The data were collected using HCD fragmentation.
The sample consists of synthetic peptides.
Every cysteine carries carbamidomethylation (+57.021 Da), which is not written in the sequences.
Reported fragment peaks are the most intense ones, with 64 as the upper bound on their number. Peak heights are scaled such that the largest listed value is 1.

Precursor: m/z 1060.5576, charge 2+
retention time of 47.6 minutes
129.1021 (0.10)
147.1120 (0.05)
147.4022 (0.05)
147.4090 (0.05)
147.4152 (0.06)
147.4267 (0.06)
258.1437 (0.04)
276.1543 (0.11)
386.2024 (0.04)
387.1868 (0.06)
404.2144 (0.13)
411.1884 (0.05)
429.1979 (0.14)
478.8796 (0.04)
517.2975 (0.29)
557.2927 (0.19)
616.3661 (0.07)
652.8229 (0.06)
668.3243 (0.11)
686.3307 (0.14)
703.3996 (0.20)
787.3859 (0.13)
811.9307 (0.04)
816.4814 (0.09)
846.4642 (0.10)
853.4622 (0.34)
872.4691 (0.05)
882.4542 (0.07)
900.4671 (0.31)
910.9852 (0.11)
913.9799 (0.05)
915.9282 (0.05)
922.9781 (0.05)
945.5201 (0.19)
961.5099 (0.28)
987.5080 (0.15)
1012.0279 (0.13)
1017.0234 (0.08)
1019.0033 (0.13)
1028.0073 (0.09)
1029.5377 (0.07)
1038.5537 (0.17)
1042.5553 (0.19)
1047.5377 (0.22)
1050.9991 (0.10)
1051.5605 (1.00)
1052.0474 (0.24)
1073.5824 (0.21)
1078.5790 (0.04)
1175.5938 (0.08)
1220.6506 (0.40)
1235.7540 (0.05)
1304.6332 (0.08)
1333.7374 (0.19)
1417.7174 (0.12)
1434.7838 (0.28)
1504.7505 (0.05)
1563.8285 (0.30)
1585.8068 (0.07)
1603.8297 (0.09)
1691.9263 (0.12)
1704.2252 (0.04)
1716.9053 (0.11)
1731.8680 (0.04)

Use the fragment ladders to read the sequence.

The 2+ precursor at m/z 1060.5576 corresponds to a neutral mass of 2119.101 Da.

y series, C-terminal end first, starting from the mass of water plus a proton (19.018):
y1 147.1120: +128.0942 = K
y2 276.1543: +129.0423 = E
y3 404.2144: +128.0601 = Q
y4 517.2975: +113.0831 = L/I
y5 616.3661: +99.0686 = V
y6 703.3996: +87.0335 = S
y7 816.4814: +113.0818 = L/I
y8 945.5201: +129.0387 = E
y9 1073.5824: +128.0623 = Q
y10 1220.6506: +147.0682 = F
y11 1333.7374: +113.0868 = L/I
y12 1434.7838: +101.0464 = T
y13 1563.8285: +129.0447 = E
y14 1691.9263: +128.0978 = K
The whole peptide (MH+) lies 428.18 above the last y ion, matching an unassigned stretch

b series, read from the N-terminus, beginning at a proton (1.007):
b(n) 429.1979: +428.1906 = an unassigned stretch
b(n) 557.2927: +128.0948 = K
b(n) 686.3307: +129.0380 = E
b(n) 787.3859: +101.0552 = T
b(n) 900.4671: +113.0812 = L/I
b(n) 1047.5377: +147.0706 = F
b(n) 1175.5938: +128.0561 = Q
b(n) 1304.6332: +129.0394 = E
b(n) 1417.7174: +113.0842 = L/I
b(n) 1504.7505: +87.0331 = S
b(n) 1603.8297: +99.0792 = V
b(n) 1716.9053: +113.0756 = L/I
Remainder from the last b ion to MH+ minus water: 385.19 = an unassigned stretch

Sequence with mass gaps: (428.1906 Da)KETLFQELSVLQEK. L stands for leucine or isoleucine, which have the same mass.

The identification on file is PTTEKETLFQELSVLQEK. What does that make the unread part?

428.1906 Da is PTTE, whose residues add up to 428.191.
Total: 2119.105 Da calculated, 2119.101 Da from the precursor.

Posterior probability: 99%
Fragment assignments: 129.1021 [y1-H2O], 147.1120 [y1], 258.1437 [y2-H2O], 276.1543 [y2], 386.2024 [y3-H2O], 387.1868 [y3-NH3], 404.2144 [y3], 411.1884 [b4-H2O], 429.1979 [b4], 517.2975 [y4], 557.2927 [b5], 616.3661 [y5], 652.8229 [b11^2], 668.3243 [b6-H2O], 686.3307 [b6], 703.3996 [y6], 787.3859 [b7], 816.4814 [y7], 846.4642 [y14^2], 872.4691 [a8], 882.4542 [b8-H2O], 900.4671 [b8], 910.9852 [y15^2], 913.9799 [b16-H2O^2], 922.9781 [b16^2], 945.5201 [y8], 961.5099 [y16^2], 987.5080 [b17^2], 1012.0279 [y17^2], 1047.5377 [b9], 1051.5605 [precursor-H2O^2], 1052.0474 [precursor-NH3^2], 1073.5824 [y9], 1175.5938 [b10], 1220.6506 [y10], 1304.6332 [b11], 1333.7374 [y11], 1417.7174 [b12], 1434.7838 [y12], 1504.7505 [b13], 1563.8285 [y13], 1585.8068 [b14-H2O], 1603.8297 [b14], 1691.9263 [y14], 1716.9053 [b15]